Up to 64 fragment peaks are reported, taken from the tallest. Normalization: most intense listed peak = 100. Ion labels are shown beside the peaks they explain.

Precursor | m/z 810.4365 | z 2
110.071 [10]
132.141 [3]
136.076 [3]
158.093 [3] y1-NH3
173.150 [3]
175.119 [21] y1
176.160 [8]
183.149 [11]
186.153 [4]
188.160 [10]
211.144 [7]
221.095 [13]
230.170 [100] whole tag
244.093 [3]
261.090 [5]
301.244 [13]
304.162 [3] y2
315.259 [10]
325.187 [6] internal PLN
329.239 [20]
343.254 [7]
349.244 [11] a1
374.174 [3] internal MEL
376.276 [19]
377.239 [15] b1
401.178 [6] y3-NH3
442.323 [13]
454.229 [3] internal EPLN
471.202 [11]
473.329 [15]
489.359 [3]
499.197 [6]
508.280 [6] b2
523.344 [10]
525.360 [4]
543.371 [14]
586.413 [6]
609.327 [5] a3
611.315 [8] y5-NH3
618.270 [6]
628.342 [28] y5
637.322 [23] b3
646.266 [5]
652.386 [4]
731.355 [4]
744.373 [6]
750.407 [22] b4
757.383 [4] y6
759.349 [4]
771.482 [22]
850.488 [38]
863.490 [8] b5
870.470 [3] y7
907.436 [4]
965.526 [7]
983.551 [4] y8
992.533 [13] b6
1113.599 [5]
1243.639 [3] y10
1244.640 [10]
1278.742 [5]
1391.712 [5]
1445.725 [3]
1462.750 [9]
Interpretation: (tmt)-FMELLEPLNER [99%]
Formula: C70[13C]4H119N16[15N]O21S | Precursor error: -0.4 ppm | Bond coverage: 8 of 10 | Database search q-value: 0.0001 | Protein: Spectrin beta chain, non-erythrocytic 1 (SPTBN1, Q01082) | Position in protein: 1467-1477 | Order taken from the database: P7-N9

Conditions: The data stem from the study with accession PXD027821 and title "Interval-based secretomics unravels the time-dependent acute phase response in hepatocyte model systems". Species sampled: Homo sapiens. Sample details: material: secretome (cell culture supernatant). Protease used: trypsin. The spectra were recorded on Q Exactive.